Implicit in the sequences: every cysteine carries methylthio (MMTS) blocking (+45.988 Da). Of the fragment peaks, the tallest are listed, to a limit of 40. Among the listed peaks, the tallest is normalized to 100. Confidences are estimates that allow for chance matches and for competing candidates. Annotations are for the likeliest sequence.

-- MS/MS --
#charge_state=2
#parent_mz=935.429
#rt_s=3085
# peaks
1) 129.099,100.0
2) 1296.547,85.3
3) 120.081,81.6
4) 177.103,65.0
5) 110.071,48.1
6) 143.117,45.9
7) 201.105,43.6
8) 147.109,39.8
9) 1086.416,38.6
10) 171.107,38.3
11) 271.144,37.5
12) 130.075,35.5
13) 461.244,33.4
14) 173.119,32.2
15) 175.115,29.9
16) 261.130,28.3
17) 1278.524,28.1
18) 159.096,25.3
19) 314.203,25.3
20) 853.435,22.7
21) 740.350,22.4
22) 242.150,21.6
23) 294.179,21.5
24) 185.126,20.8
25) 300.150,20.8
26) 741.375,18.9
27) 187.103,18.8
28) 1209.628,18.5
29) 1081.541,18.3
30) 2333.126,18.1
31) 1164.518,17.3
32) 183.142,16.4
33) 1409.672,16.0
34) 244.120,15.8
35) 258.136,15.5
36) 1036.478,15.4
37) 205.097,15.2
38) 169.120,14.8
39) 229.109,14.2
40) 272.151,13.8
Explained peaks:
1086.416	y11
1296.547	y13
314.203	b3
461.244	b4
1278.524	y13-H2O
110.071	immonium H
Rank 1: SIIM[Oxidation]LPIGGADDGEHSQN
Certainty: 0.60
Precursor neutral mass: 1868.843 Da

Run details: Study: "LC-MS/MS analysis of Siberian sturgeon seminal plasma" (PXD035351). The material is from Acipenser baerii. Conditions of this sample: material: seminal plasma; treatment: LH-RH injection. enzyme=trypsin. The mass spectrometer used for acquisition was Orbitrap Exploris 480.